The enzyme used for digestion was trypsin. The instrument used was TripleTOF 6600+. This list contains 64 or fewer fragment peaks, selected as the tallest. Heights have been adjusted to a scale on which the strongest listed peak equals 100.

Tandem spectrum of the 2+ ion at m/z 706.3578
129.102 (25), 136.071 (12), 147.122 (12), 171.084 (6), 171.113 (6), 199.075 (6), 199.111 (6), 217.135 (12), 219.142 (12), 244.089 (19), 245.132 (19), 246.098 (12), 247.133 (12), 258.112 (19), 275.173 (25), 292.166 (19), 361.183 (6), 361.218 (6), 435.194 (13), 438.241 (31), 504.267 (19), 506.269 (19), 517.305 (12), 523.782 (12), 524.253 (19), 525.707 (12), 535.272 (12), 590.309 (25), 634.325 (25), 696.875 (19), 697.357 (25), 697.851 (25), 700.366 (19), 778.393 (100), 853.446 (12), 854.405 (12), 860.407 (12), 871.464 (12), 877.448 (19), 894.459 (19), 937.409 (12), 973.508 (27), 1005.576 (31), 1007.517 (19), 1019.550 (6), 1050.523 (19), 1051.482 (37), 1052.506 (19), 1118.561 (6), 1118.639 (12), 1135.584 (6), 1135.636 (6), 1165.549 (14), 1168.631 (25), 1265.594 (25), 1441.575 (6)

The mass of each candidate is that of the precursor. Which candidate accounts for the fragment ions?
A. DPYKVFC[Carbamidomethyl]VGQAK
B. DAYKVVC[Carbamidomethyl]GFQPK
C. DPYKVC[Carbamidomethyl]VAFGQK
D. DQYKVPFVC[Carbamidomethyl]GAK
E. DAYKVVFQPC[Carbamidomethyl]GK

Which one? D, DQYKVPFVC[Carbamidomethyl]GAK. The matched b and y ions number 1 for A, 1 for B, 2 for C, 8 for D and 1 for E.

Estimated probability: 0.95
Assignments: 778.393 [y7] | 129.102 [y1-H2O] | 275.173 [y3] | 634.325 [b5] | 697.357 [precursor-H2O 2+] | 697.851 [precursor-NH3 2+] | 1168.631 [y10] | 1265.594 [b11] | 244.089 [b2] | 877.448 [y8] | 435.194 [y4]